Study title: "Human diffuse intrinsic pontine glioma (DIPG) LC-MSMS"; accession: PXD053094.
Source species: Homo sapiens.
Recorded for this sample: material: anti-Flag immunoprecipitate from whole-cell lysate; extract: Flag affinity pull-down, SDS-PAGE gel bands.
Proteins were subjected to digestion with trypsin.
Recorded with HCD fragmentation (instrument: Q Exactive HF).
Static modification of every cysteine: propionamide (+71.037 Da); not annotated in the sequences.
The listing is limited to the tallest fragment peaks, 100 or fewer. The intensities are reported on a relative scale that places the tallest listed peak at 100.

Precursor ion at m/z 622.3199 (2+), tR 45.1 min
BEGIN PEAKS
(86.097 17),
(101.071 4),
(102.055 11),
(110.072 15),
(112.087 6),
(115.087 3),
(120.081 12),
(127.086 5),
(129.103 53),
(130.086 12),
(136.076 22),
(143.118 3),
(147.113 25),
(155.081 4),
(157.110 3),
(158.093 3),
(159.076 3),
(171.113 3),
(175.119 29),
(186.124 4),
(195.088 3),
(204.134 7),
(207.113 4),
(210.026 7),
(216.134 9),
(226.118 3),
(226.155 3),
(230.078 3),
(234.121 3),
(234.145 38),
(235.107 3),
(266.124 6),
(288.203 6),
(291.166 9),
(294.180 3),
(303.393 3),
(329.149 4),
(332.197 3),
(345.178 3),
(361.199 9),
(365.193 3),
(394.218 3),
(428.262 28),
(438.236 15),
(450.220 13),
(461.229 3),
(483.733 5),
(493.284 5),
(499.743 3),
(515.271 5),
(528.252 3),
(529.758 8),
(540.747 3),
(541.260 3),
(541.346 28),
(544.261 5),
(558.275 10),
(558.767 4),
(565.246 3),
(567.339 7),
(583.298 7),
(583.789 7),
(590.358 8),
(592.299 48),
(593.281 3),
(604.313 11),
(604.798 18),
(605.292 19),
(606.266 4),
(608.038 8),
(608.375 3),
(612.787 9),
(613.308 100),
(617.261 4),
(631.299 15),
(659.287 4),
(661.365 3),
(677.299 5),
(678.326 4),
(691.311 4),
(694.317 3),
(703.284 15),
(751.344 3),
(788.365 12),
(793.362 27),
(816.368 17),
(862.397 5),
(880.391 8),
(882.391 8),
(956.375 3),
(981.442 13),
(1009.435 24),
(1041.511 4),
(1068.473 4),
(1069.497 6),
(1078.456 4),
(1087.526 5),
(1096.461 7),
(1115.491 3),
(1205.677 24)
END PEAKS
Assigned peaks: 86.10 = imm. L/I | 110.07 = imm. H | 112.09 = imm. R-17 | 158.09 = y1-17 | 175.12 = y1 | 186.12 = b2 | 266.12 = GHA internal | 365.19 = GHAV internal | 394.22 = b4 | 428.26 = y4 | 461.23 = y9^2 | 493.28 = b5 | 529.76 = y10^2 | 541.35 = y5 | 558.28 = y11^2 | 613.31 = precursor-18^2 | 677.30 = y6-17 | 694.32 = y6 | 703.28 = b7 | 751.34 = y7 | 816.37 = b8 | 1069.50 = b11
Potential peptides: {"KGHAVGDIPGVR and a potassium ion in place of a proton (+37.956 Da), position not fixed by the fragments": 0.90}
Source protein: Small ribosomal subunit protein uS12 (RPS23, P62266)
Protein's organism: Homo sapiens
Neutral mass: 1242.625 Da